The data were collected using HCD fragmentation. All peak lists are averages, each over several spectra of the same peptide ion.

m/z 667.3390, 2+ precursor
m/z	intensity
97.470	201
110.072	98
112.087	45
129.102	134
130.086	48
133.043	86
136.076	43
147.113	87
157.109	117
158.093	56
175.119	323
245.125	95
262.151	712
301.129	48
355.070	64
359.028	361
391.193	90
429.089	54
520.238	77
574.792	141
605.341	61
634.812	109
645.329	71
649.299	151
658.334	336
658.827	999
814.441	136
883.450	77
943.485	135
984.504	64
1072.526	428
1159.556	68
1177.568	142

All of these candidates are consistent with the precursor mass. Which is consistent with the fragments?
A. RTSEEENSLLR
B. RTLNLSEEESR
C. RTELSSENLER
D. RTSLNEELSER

Answer: B

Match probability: 99%
Ions assigned: 112.087 Imm-R-NH3, 157.109 y1-H2O, 158.093 y1-NH3, 175.119 y1, 245.125 y2-NH3, 262.151 y2, 391.193 y3, 520.238 y4, 658.334 prec-H2O++, 658.827 prec-NH3++, 814.441 b7, 943.485 b8, 1072.526 b9, 1159.556 b10, 1177.568 y10